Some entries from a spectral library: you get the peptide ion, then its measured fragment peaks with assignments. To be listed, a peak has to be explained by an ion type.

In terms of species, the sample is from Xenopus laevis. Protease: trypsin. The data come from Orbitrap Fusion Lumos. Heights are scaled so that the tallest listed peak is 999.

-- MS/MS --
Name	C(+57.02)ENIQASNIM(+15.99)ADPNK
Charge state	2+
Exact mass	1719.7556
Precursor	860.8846
#m/z (Th), height, assignment
133.043, 391, a1
212.103, 103, internal-PN
261.157, 106, y2
262.086, 306, a2
290.081, 702, b2
356.191, 82, internal-NIQ
358.209, 753, y3
404.123, 999, b3
489.212, 190, a4
517.206, 279, b4
544.271, 121, y5
941.474, 76, y9-CH4SO
1005.462, 86, y9
1012.510, 154, y10-CH4SO
1076.500, 211, y10
1140.568, 90, y11-CH4SO
1187.531, 94, y11-NH3
Est. probability: 99%

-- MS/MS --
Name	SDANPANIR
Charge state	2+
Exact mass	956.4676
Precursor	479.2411
#m/z (Th), height, assignment
158.092, 36, y1-NH3
159.076, 21, internal-DA-CO
169.097, 12, internal-PA
175.071, 138, a2
175.119, 67, y1
186.087, 106, internal-AN
187.071, 29, internal-DA
203.066, 394, b2
246.109, 33, a3
256.093, 48, b3-H2O
274.104, 170, b3
283.140, 26, internal-ANP
285.672, 146, y5^2
288.203, 29, y2
301.115, 20, internal-DAN
342.693, 16, y6^2
360.151, 15, a4
370.135, 24, b4-H2O
371.121, 25, b4-NH3
385.219, 14, y3-NH3
388.147, 41, b4
396.222, 11, internal-PANI
402.246, 46, y3
473.283, 79, y4
553.310, 50, y5-NH3
570.336, 999, y5
667.354, 15, y6-NH3
684.378, 174, y6
755.415, 141, y7
Est. probability: 99%